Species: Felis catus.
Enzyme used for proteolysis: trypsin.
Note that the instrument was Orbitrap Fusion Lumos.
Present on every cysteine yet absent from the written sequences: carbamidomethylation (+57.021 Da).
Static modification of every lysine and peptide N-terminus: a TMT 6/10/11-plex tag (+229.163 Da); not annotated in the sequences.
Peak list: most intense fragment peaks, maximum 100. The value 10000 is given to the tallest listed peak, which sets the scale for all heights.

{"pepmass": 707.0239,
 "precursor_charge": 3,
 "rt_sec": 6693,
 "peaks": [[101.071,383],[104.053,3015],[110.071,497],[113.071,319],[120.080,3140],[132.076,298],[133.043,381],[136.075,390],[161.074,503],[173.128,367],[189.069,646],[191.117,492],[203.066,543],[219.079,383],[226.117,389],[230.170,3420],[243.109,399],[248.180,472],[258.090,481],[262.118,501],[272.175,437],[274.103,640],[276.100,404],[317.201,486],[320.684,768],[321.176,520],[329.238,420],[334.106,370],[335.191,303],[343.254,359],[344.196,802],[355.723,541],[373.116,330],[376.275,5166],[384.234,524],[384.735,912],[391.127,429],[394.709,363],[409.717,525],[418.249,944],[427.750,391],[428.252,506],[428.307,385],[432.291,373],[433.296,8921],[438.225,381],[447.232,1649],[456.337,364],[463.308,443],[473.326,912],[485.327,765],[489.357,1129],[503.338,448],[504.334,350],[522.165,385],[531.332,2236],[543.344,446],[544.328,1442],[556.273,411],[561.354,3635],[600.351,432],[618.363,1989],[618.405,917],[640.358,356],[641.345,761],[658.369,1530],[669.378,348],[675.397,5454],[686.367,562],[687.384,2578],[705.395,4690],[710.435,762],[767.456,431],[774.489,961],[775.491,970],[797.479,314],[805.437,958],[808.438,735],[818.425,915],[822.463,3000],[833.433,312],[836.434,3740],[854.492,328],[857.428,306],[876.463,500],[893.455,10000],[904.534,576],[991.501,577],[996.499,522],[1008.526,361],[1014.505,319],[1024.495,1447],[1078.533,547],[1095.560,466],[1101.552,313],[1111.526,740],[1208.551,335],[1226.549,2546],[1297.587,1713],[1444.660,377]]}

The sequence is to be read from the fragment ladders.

The neutral mass of the precursor (m/z 707.0239, 3+) is 2118.050 Da.

The y series goes from the C-terminus, and its starting value is water plus a proton (19.018):
y1 376.275: +357.257 = K(+229.16)
y2 433.296: +57.021 = G
y3 561.354: +128.058 = Q
y4 675.397: +114.043 = N
y5 822.463: +147.066 = F
y? 1008.526: +186.063 = a gap consistent with W, or A + D, or E + G
y? 1095.560: +87.034 = S
Beyond the last y ion, up to the whole peptide (MH+): 1023.50 = an unread stretch

From a start of one proton (1.007), the b ions read from the N-terminal end:
b1 317.201: +316.194 = S with the terminal +229.16
b2 418.249: +101.048 = T
b3 531.332: +113.083 = L/I
b4 618.363: +87.031 = S
b5 705.395: +87.032 = S
b6 836.434: +131.039 = M
b7 893.455: +57.021 = G
b8 1024.495: +131.040 = M
b9 1111.526: +87.031 = S
b10 1226.549: +115.023 = D
b11 1297.587: +71.038 = A
b12 1444.660: +147.073 = F

Match: STLSSMGMSDAFNQGK, calculated mass 2118.049 Da. Telling L from I takes more than these masses.

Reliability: 99%
Peak labels: 101.071 imm Q; 104.053 imm M; 120.080 imm F; 161.074 int(MG-CO); 189.069 int(MG); 203.066 int(SD); 219.079 int(SM); 230.170 tag ion; 243.109 int(NQ); 258.090 int(SMG-H2O); 262.118 int(FN); 274.103 int(SDA); 276.100 int(SMG); 317.201 b1; 334.106 int(MSD); 376.275 y1; 391.127 int(GMSD); 418.249 b2; 433.296 y2; 503.338 a3; 531.332 b3; 543.344 y3-H2O; 544.328 y3-NH3; 561.354 y3; 600.351 b4-H2O; 618.363 b4; 658.369 y4-NH3; 675.397 y4; 687.384 b5-H2O; 705.395 b5; 805.437 y5-NH3; 808.438 a6; 818.425 b6-H2O; 822.463 y5; 836.434 b6; 893.455 b7; 991.501 y7-NH3; 996.499 a8; 1008.526 y7; 1024.495 b8; 1078.533 y8-NH3; 1095.560 y8; 1111.526 b9; 1208.551 b10-H2O; 1226.549 b10; 1297.587 b11; 1444.660 b12